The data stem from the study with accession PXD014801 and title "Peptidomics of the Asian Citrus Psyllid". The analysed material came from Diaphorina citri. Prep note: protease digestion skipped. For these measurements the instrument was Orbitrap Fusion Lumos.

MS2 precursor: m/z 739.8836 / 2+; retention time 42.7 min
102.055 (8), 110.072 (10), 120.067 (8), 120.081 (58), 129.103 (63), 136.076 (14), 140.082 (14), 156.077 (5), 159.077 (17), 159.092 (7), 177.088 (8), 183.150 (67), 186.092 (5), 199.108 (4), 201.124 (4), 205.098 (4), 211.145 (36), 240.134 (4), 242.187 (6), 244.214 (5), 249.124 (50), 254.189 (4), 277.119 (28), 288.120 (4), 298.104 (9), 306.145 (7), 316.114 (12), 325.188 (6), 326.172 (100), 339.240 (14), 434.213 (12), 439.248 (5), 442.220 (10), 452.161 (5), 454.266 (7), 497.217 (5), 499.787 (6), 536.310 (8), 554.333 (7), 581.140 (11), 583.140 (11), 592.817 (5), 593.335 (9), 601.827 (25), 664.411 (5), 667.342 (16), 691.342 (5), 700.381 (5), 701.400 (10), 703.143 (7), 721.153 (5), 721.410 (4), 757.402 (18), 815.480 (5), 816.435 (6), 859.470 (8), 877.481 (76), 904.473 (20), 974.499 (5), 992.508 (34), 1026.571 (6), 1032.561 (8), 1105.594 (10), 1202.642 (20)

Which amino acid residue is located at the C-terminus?
Threonine, written T.

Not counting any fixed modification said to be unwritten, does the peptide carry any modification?
None to report.

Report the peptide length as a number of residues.
Residues: 14.

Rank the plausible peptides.
1. FEPLDPLKGGTFGT (prob. 99%)

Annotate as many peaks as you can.
- 120.067: y1
- 177.088: y2
- 667.342: y7
- 877.481: y9
- 439.248: y9^2
- 992.508: y10
- 1105.594: y11
- 1202.642: y12
- 601.827: y12^2
- 277.119: b2
- 102.055: y1-H2O
- 159.077: y2-H2O
- 306.145: y3-H2O
- 859.470: y9-H2O
- 974.499: y10-H2O
- 592.817: y12-H2O^2
- 249.124: a2
- 326.172: int(PLD)
- 339.240: int(PLK)
- 454.266: int(DPLK)
- 536.310: int(PLDPL)
- 554.333: int(PLKGGT)
- 120.081: Imm-F

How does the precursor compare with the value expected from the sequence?
The computed m/z is 739.8799; the error is therefore +5.0 ppm.

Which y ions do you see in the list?
y1, y2, y7, y9, y10, y11 and y12.